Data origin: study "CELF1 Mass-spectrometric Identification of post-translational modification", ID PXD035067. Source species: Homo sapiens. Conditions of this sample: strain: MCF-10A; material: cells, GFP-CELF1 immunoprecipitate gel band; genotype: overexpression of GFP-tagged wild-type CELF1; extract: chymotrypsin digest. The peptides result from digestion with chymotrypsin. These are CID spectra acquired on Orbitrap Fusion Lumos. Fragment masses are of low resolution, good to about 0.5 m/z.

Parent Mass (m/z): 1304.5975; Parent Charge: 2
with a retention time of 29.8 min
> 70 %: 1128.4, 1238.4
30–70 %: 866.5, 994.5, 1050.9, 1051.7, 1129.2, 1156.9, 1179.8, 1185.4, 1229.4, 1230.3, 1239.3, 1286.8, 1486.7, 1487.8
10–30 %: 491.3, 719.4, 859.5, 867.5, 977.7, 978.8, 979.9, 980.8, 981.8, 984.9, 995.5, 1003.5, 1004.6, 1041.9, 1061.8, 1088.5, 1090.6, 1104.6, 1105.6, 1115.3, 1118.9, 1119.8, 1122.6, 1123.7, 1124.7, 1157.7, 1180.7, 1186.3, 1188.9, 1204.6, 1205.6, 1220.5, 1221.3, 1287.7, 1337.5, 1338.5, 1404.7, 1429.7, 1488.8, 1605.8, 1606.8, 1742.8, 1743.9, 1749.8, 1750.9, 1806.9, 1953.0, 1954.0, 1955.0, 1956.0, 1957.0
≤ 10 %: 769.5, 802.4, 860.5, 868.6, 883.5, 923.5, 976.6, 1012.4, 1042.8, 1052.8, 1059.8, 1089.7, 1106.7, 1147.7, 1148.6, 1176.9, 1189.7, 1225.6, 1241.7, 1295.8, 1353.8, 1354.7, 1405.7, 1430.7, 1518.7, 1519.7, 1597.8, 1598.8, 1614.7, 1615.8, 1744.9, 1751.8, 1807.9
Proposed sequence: (-17.03)-QGAGGPGPGGFGAQGPKGGSGSGPTIEEVD
Estimated confidence: secure
Calculated monoisotopic mass: 2607.1837 Da
Error: -1.3 ppm
Share of listed intensity explained: 50%
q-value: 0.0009
Interpreted peaks: 491.3 = y4 or b7-NH3, 719.4 = b10, 802.4 = y7, 859.5 = y8, 860.5 = y8 isotope, 866.5 = b11, 867.5 = b11 isotope, 923.5 = b12, 994.5 = b13, 995.5 = b13 isotope, 1003.5 = y10, 1004.6 = y10 isotope, 1050.9 = y23++, 1090.6 = y11, 1104.6 = b14-H2O, 1122.6 = b14, 1123.7 = b14 isotope, 1128.4 = y25++, 1147.7 = y12 or y26-H2O++, 1156.9 = y26++, 1185.4 = y27++, 1204.6 = y13, 1205.6 = y13 isotope, 1238.4 = b29++, 1295.8 = precursor-H2O++, 1404.7 = b17, 1405.7 = b17 isotope, 1429.7 = y15, 1430.7 = y15 isotope, 1486.7 = y16, 1487.8 = y16 isotope, 1518.7 = b19, 1519.7 = b19 isotope, 1597.8 = y17-NH3, 1598.8 = y17-NH3 isotope, 1605.8 = b20, 1606.8 = b20 isotope, 1614.7 = y17, 1615.8 = y17 isotope, 1742.8 = y19, 1743.9 = y19 isotope, 1749.8 = b22, 1750.9 = b22 isotope, 1806.9 = b23, 1807.9 = b23 isotope